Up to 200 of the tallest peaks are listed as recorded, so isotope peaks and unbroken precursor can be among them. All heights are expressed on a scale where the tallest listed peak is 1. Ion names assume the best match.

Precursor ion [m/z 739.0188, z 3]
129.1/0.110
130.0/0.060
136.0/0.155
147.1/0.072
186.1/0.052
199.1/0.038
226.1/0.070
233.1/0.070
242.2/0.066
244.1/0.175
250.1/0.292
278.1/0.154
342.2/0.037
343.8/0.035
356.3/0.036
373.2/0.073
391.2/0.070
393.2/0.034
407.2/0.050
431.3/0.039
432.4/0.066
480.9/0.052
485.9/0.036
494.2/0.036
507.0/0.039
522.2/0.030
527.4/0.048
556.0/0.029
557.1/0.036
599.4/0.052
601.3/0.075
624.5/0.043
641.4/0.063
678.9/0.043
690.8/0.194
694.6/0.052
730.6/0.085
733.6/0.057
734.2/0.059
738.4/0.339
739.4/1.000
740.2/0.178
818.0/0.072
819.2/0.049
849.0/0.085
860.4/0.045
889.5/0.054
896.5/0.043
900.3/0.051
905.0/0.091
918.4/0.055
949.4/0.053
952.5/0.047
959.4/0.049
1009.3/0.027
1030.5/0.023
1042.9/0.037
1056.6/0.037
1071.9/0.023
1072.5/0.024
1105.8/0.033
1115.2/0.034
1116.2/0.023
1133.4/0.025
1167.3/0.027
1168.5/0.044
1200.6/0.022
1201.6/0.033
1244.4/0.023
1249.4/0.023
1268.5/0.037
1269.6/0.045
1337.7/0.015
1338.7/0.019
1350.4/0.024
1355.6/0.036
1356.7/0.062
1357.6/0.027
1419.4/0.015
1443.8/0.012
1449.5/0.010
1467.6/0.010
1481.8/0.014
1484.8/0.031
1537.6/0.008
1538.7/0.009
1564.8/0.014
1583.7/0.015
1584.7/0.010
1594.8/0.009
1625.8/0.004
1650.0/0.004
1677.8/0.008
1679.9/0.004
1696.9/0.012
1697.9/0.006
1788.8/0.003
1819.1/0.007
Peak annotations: y1 +K 147.1; y2 +P 244.1; y3 +Y 407.2; y4 +S 494.2; y5 +F 641.4; y8 +SHS 952.5; y11 +TSQ 1268.5; y12 +S 1355.6; y15 +NVQ 1696.9; y15^2 849.0; b2 +NY 278.1; b3 +I 391.2; b7 860.4; b16^2 905.0; y1-18 129.1; y2-18 226.1; y12-18 1337.7; y12-17 1338.7; y14-18 1564.8; b3-18 373.2; a2 250.1; immonium Y 136.0; y15 iso1 1697.9
Proposed sequence: NYIQNVQSTSQSHSFSYPK [confident, 99%]
Modifications: none; Chemical formula: C97H143N27O33; Intensity explained: 29%; Backbone bonds with an ion: 11 of 18; Organism: Xenopus laevis; Observed mass: 2214.035 Da; Residues whose order the peaks leave open: N1-Y2, N5-Q7, T9-Q11, S12-S14

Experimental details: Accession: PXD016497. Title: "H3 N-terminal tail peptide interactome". The sample was taken from Xenopus laevis. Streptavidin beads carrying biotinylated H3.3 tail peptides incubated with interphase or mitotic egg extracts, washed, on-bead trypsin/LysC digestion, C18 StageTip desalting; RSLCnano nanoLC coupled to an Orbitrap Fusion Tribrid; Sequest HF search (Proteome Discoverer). Sample conditions: material: egg extract; extract: biotinylated H3.3 N-terminal tail peptide pull-down, streptavidin beads. The proteins were cleaved with trypsin. Ion dissociation was performed by HCD. Expect fragment mass errors of up to 0.5 m/z.